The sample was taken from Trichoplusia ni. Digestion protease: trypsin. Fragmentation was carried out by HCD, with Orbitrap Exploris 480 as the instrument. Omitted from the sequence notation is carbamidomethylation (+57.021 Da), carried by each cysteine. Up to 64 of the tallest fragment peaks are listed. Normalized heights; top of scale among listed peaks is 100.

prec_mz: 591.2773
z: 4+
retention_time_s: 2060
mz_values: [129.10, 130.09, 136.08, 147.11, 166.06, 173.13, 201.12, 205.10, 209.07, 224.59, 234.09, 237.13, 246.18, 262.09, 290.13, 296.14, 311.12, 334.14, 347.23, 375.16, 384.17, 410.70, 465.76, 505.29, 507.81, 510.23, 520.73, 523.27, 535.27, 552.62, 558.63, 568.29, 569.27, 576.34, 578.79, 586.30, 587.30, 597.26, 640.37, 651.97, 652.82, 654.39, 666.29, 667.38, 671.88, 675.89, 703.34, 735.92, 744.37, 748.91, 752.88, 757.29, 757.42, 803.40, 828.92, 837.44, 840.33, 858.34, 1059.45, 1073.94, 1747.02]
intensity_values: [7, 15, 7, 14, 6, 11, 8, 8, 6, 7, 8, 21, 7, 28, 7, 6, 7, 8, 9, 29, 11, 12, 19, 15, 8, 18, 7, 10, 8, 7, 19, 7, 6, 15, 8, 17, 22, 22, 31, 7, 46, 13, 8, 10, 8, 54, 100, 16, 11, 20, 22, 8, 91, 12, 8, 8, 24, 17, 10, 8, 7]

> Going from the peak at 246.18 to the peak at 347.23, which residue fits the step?
The interval measures 101.05 and matches threonine (T), residue mass 101.05.

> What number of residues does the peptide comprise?
Residue count: 22.

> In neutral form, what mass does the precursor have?
The value is 2361.080 Da, the product of (m/z − 1.00728) and 4.

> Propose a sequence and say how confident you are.
VHSADSCTVTMQDGRNAGQTVK, very high

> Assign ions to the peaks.
129.10	y1-H2O
130.09	y1-NH3
147.11	y1
173.13	int. TV-CO
201.12	int. TV
234.09	int. CT-CO
237.13	b2
246.18	y2
262.09	int. CT
290.13	b6-H2O 2+
296.14	int. HSA
347.23	y3
465.76	y9 2+
510.23	b5
520.73	b10-H2O 2+
523.27	y10 2+
569.27	a6
578.79	y11-NH3 2+
587.30	y11 2+
597.26	b6
652.82	y12 2+
703.34	y13 2+
744.37	y14-NH3 2+
752.88	y14 2+
757.29	b7
803.40	y15 2+
840.33	b8-H2O
858.34	b8

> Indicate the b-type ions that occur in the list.
b2, b5, b6, b7 and b8.

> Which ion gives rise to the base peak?
Identity of m/z 703.34: y13 2+ - the last 13 residues (TMQDGRNAGQTVK), charge 2+.

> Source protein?
Nitrilase and fragile histidine triad fusion protein NitFhit (LOC113502432, A0A7E5WHF4), residues 407 to 428.